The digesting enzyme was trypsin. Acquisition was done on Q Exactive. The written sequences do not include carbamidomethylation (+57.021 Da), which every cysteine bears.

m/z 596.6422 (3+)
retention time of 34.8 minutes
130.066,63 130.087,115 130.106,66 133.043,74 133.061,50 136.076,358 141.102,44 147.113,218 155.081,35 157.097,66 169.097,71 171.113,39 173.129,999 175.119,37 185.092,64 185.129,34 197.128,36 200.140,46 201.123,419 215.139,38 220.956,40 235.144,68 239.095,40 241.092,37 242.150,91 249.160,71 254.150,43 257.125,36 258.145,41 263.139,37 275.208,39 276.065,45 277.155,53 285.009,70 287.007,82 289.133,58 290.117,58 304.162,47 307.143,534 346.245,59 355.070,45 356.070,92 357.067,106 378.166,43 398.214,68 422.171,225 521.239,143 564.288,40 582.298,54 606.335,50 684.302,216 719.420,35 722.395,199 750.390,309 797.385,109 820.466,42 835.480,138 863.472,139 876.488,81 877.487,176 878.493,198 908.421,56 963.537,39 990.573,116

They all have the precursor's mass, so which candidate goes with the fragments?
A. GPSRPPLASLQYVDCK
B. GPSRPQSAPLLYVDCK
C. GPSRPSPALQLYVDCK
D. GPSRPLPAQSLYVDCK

The peptide is GPSRPSPALQLYVDCK (C). Matching b and y ions: 8 for A, 8 for B, 11 for C and 8 for D.

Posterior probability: 0.99
Labelled peaks: 130.09: y1-NH3 | 133.04: imm C(cam) | 136.08: imm Y | 147.11: y1 | 155.08: b2 | 289.13: y2-H2O | 290.12: y2-NH3 | 307.14: y2 | 378.17: internal YVD | 398.21: b4 | 422.17: y3 | 521.24: y4 | 564.29: b6-H2O | 582.30: b6 | 684.30: y5 | 722.40: a8 | 750.39: b8 | 797.39: y6 | 835.48: a9 | 863.47: b9 | 908.42: y7-NH3